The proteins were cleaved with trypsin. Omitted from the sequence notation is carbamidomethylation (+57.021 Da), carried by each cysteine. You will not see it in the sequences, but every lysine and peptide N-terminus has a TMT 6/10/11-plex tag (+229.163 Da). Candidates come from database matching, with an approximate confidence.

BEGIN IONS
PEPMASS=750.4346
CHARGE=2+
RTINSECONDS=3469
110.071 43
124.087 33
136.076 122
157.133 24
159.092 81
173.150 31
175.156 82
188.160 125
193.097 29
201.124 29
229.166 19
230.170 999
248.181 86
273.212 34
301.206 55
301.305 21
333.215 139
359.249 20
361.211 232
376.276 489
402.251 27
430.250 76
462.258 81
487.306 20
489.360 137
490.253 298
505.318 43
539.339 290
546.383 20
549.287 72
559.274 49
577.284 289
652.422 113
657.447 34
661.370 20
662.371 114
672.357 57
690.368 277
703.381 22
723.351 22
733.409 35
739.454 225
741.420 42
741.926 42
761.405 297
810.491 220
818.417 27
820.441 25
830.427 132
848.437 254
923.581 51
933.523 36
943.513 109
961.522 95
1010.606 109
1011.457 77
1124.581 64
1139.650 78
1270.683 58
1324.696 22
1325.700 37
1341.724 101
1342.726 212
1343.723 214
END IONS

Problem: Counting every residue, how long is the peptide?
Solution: A total of 9 residues.

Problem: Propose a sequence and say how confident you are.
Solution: MESLASLYK - almost certain

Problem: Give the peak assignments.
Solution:
* 376.276 = y1 +K
* 539.339 = y2 +Y
* 652.422 = y3 +L
* 739.454 = y4 +S
* 810.491 = y5 +A
* 923.581 = y6 +L
* 1010.606 = y7 +S
* 1139.650 = y8 +E
* 361.211 = b1 +M
* 490.253 = b2 +E
* 577.284 = b3 +S
* 690.368 = b4 +L
* 761.405 = b5 +A
* 848.437 = b6 +S
* 961.522 = b7 +L
* 1124.581 = b8 +Y
* 359.249 = y1-NH3
* 559.274 = b3-H2O
* 672.357 = b4-H2O
* 830.427 = b6-H2O
* 943.513 = b7-H2O
* 333.215 = a1
* 462.258 = a2
* 549.287 = a3
* 662.371 = a4
* 733.409 = a5
* 820.441 = a6
* 933.523 = a7
* 741.420 = precursor-H2O^2
* 201.124 = int. SL
* 136.076 = imm. Y
* 230.170 = whole tag
* 741.926 = precursor-H2O^2 M+1